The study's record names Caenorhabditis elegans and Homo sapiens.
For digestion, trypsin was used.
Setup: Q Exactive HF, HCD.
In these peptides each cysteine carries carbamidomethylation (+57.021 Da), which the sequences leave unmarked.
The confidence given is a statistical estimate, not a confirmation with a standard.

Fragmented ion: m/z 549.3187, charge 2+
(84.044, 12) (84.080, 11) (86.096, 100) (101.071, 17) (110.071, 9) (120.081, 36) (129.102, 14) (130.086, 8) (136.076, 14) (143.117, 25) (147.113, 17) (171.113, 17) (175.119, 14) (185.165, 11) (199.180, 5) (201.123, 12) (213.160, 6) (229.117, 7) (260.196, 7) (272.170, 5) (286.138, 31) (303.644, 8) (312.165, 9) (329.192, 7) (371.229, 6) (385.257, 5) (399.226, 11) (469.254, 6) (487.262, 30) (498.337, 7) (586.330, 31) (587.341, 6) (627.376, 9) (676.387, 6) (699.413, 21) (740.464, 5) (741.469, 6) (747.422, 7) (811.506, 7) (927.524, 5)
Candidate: GIDILVGTPGR
ID confidence: 99%
PTMs: none; Formula: C48H84N14O15; Calculated monoisotopic mass: 1096.6241 Da; Mass error: -1.1 ppm; Bonds covered: 7 of 10; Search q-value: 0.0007; Neutral mass: 1096.623 Da
Matched peaks: 86.10 imm(L/I); 143.12 a2; 171.11 b2; 175.12 y1; 185.17 internal LV-CO; 201.12 internal ID-CO; 213.16 internal LV; 229.12 internal ID; 286.14 b3; 312.17 y3-NH3; 329.19 y3; 371.23 a4; 399.23 b4; 469.25 y5-H2O; 487.26 y5; 586.33 y6; 699.41 y7; 927.52 y9